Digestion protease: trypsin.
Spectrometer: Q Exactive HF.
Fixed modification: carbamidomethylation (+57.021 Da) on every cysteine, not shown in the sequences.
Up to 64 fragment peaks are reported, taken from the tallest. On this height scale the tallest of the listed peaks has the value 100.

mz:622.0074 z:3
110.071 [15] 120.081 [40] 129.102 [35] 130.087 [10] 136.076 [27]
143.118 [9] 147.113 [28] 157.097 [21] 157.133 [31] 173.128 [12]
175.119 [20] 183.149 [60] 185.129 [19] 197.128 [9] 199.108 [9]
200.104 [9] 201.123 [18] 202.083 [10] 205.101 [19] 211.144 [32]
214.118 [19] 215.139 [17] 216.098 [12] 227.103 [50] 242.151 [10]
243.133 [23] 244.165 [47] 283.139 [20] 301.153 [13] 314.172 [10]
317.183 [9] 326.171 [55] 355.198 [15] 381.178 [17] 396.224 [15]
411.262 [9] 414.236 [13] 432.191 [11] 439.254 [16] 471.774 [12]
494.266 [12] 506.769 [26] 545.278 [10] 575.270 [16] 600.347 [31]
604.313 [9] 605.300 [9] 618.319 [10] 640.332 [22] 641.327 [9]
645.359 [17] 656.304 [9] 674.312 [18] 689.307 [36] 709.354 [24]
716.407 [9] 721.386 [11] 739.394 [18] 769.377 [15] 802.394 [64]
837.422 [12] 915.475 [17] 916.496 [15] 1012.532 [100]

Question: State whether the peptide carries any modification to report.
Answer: No modification to report.

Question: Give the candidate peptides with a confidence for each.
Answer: VNSLPEVLPILNSDEPK
Confidence in the match: confident

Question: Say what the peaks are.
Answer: 129.102 y1-H2O+, 130.087 y1-NH3+, 147.113 y1+, 214.118 b2+, 244.165 y2+, 283.139 b3-H2O+, 301.153 b3+, 326.171 internal PEV, 355.198 y3-H2O+, 396.224 b4-H2O+, 414.236 b4+, 439.254 internal LPEV, 494.266 b5-NH3+, 506.769 y9++, 575.270 y5+, 640.332 b6+, 689.307 y6+, 721.386 b7-H2O+, 739.394 b7+, 802.394 y7+, 915.475 y8+, 1012.532 y9+

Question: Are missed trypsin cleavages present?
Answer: No site was missed.

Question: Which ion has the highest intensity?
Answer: The peak at m/z 1012.532 is assigned to y9+, which represents the last 9 residues (PILNSDEPK), charge 1+.

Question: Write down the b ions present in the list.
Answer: b2, b3, b4, b6 and b7.